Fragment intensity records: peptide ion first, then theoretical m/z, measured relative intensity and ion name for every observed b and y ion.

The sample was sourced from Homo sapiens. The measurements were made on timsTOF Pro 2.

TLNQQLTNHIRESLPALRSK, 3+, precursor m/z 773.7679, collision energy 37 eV
[457.241, 52] "b4";[578.844, 55] "y10^2+";[585.299, 50] "b5";[635.385, 84] "y11^2+"
[660.363, 19] "b11^2+";[671.420, 71] "y6";[703.915, 57] "y12^2+";[760.936, 73] "y13^2+"
[768.400, 19] "b13^2+";[799.431, 48] "b7";[811.460, 41] "y14^2+";[868.002, 100] "y15^2+"
[871.536, 59] "y8";[932.032, 67] "y16^2+";[996.061, 75] "y17^2+";[1053.082, 92] "y18^2+"

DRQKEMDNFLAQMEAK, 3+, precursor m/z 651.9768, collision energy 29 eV
[218.150, 27] "y2";[347.193, 24] "y3";[394.690, 65] "b6^2+";[400.194, 15] "b3"
[452.203, 43] "b7^2+";[478.233, 26] "y4";[582.759, 45] "b9^2+";[606.292, 36] "y5"
[639.301, 24] "b10^2+";[657.331, 36] "b5";[674.819, 28] "b11^2+";[677.329, 100] "y6"
[738.849, 26] "b12^2+";[777.868, 22] "y13^2+";[788.372, 13] "b6";[790.413, 33] "y7"
[804.369, 32] "b13^2+";[868.890, 19] "b14^2+";[904.409, 24] "b15^2+";[919.948, 28] "y15^2+"
[937.481, 22] "y8";[1017.442, 25] "b8";[1051.524, 27] "y9";[1164.510, 35] "b9"
[1166.551, 26] "y10"

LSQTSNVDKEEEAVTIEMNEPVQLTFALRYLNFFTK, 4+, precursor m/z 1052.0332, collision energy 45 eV
[395.229, 41] "y3";[430.230, 39] "b4";[517.262, 18] "b5";[542.297, 37] "y4"
[601.340, 25] "y9^2+";[616.294, 17] "b11^2+";[656.340, 17] "y5";[680.815, 72] "b12^2+"
[710.393, 50] "y11^2+";[716.334, 81] "b13^2+";[730.373, 33] "b7";[760.917, 37] "y12^2+"
[765.868, 100] "b14^2+";[816.392, 89] "b15^2+";[817.459, 52] "y13^2+";[845.400, 18] "b8"
[872.934, 36] "b16^2+";[881.488, 19] "y14^2+";[932.488, 17] "y7";[937.455, 44] "b17^2+"
[973.495, 19] "b9";[979.549, 46] "y16^2+";[1002.975, 26] "b18^2+";[1044.070, 31] "y17^2+"
[1059.997, 29] "b19^2+";[1088.589, 28] "y8";[1101.091, 85] "y18^2+";[1102.537, 29] "b10"
[1124.518, 41] "b20^2+";[1166.612, 45] "y19^2+";[1231.133, 53] "y20^2+";[1231.580, 40] "b11"
[1272.710, 4] "y10";[1287.675, 39] "y21^2+";[1338.199, 74] "y22^2+";[1360.623, 3] "b12"
[1387.733, 49] "y23^2+";[1431.660, 31] "b13";[1530.728, 24] "b14";[1631.776, 22] "b15"
[1633.910, 31] "y13"

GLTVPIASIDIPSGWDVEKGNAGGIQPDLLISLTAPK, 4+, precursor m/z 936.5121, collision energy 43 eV
[244.166, 49] "y2";[272.160, 74] "b3";[315.203, 82] "y3";[371.229, 75] "b4"
[416.250, 47] "y4";[468.282, 59] "b5";[529.334, 80] "y5";[581.366, 61] "b6"
[584.353, 73] "y11^2+";[616.366, 86] "y6";[648.382, 44] "y12^2+";[652.403, 58] "b7"
[704.924, 55] "y13^2+";[729.451, 70] "y7";[733.435, 65] "y14^2+";[842.535, 94] "y8"
[947.044, 37] "y19^2+";[955.619, 30] "y9";[967.546, 65] "b10";[990.028, 76] "b19^2+"
[1018.539, 71] "b20^2+";[1061.099, 100] "y21^2+";[1070.646, 38] "y10";[1080.630, 83] "b11"
[1111.079, 18] "b22^2+";[1118.613, 74] "y22^2+";[1167.698, 36] "y11";[1168.100, 82] "b24^2+"
[1211.652, 18] "y23^2+";[1224.642, 35] "b25^2+";[1240.163, 61] "y24^2+";[1288.671, 38] "b26^2+"
[1295.757, 59] "y12";[1332.206, 51] "y26^2+";[1388.748, 66] "y27^2+";[1394.711, 45] "b28^2+"
[1446.261, 26] "y28^2+";[1581.838, 52] "y31^2+";[1607.853, 14] "b32^2+"

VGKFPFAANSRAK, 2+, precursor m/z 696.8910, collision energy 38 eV
[285.192, 35] "b3";[432.261, 42] "b4";[575.326, 54] "y5";[646.363, 77] "y6"
[676.382, 29] "b6";[717.400, 34] "y7";[864.469, 30] "y8";[961.521, 100] "y9"
[1019.531, 23] "b10";[1108.590, 23] "y10"

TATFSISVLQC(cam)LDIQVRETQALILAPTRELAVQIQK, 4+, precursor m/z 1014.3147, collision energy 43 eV
[274.140, 78] "b3";[421.208, 95] "b4";[508.240, 61] "b5";[621.324, 45] "b6"
[708.356, 57] "b7";[799.504, 54] "y7";[807.425, 69] "b8";[920.509, 36] "b9"
[1048.567, 74] "b10";[1309.771, 97] "y23^2+";[1466.869, 10] "y13";[1503.842, 100] "y26^2+"

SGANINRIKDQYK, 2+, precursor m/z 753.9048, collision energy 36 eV
[310.176, 48] "y2";[438.235, 100] "y3";[443.225, 70] "b5";[553.262, 63] "y4"
[681.357, 52] "y5";[950.542, 64] "y7";[954.548, 46] "b9";[1069.575, 58] "b10"
[1197.633, 61] "b11";[1360.697, 36] "b12"

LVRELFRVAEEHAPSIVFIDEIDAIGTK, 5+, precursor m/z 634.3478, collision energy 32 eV
[305.182, 27] "y3";[418.266, 58] "y4";[489.303, 13] "y5";[604.330, 59] "y6"
[607.356, 62] "b10^2+";[671.878, 8] "b11^2+";[717.398, 56] "y13^2+";[717.414, 29] "y7"
[740.407, 25] "b12^2+";[775.926, 100] "b13^2+";[846.457, 26] "y8";[867.968, 19] "b15^2+"
[924.510, 50] "b16^2+";[961.484, 22] "y9";[974.044, 28] "b17^2+";[1047.578, 32] "b18^2+"
[1161.634, 35] "b20^2+";[1221.636, 21] "y11"

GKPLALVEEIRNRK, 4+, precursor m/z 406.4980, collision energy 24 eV
[343.725, 68] "y5^2+";[417.257, 19] "y3";[467.298, 68] "b5";[472.767, 100] "y7^2+"
[522.301, 53] "y8^2+";[578.844, 24] "y9^2+";[580.382, 76] "b6";[614.362, 35] "y10^2+"
[670.904, 47] "y11^2+"